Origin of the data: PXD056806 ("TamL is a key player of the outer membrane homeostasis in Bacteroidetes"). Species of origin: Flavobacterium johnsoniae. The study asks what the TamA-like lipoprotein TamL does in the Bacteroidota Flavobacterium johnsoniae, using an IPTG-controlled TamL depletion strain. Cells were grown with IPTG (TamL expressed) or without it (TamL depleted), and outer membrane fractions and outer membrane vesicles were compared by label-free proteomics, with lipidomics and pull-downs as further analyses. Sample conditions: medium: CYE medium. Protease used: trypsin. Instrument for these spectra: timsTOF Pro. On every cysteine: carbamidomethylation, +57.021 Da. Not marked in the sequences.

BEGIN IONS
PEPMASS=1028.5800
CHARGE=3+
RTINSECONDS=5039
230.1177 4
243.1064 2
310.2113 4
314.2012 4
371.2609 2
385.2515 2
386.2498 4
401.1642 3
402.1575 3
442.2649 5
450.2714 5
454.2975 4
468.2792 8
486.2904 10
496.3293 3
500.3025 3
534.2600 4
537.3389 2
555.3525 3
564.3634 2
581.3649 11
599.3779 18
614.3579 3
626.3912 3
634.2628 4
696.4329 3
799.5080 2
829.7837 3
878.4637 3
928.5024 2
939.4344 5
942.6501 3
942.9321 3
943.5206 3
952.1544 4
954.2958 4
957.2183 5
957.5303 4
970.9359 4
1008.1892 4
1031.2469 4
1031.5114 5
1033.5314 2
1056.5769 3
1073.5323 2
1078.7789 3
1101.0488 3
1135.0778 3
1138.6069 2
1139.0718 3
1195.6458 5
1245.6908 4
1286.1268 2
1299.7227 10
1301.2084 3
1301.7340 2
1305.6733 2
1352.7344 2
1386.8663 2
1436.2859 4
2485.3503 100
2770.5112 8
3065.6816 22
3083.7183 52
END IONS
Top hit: TLVATLPLYLNALTGNGVHLVTVNDYLAK - 60% or something unlisted - 40%
Measured neutral mass: 3082.718 Da
Matched peaks:
- b3, 314.20
- b4, 385.25
- b5-H2O, 468.28
- b5, 486.29
- b6-H2O, 581.36
- b6, 599.38
- b7, 696.43
- y20++, 1056.58
- y24++, 1299.72
- y23, 2485.35
- y26, 2770.51
- p, 3083.72